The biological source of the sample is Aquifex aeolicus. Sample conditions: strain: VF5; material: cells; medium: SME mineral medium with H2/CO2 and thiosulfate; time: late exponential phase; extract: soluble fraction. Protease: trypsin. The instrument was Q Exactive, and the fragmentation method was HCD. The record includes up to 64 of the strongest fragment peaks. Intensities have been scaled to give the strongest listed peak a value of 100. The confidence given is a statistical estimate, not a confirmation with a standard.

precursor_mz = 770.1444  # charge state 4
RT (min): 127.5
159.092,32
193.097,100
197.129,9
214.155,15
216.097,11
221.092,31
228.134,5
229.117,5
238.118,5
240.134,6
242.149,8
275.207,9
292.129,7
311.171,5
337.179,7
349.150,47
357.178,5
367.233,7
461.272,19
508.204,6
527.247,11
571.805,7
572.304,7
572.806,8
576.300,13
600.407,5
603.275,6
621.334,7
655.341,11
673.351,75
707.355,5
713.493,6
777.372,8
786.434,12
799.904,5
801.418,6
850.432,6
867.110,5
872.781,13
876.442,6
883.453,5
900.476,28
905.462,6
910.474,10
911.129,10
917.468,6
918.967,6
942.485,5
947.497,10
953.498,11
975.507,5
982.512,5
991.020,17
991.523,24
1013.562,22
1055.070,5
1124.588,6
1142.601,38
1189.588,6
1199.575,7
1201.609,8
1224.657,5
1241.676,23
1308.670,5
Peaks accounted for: 159.092 (Imm-W); 193.097 (a2+); 214.155 (internal QI-CO); 216.097 (internal SQ); 221.092 (b2+); 228.134 (internal LN); 229.117 (internal VE); 242.149 (internal QI); 275.207 (y2+); 292.129 (internal YQ); 337.179 (y6++); 349.150 (b3+); 357.178 (internal ELN); 461.272 (y4+); 508.204 (internal SQYE); 527.247 (internal PN[+0.9840]GEK); 571.805 (y10++); 572.304 (y10++ isotope); 572.806 (y10++ 2nd isotope); 576.300 (y5+); 621.334 (y11++); 655.341 (y6-H2O+); 673.351 (y6+); 786.434 (y7+); 799.904 (y14++); 850.432 (y15++); 872.781 (y23+++); 883.453 (y8-NH3+); 900.476 (y8+); 910.474 (y24+++); 982.512 (y18-NH3++); 991.020 (y18++); 991.523 (y18++ isotope); 1013.562 (y9+); 1055.070 (y19++); 1124.588 (y10-H2O+); 1142.601 (y10+); 1224.657 (y11-NH3+); 1241.676 (y11+); 1308.670 (y23++)
Leading candidate: GYQISQYEKPLATNGWVELNLPN[+0.9840]GEKK - almost certain
Error: -0.7 ppm
Intensity explained: 81%
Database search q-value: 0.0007
From protein: Aspartyl/glutamyl-tRNA(Asn/Gln) amidotransferase subunit B (gatB, O66766)
Location: 91-117
Organism: Aquifex aeolicus
Observed mass: 3076.548 Da
Stretches of unproven order: G1-Y2, S5-E8, P10-A12, N14-W16, G24-E25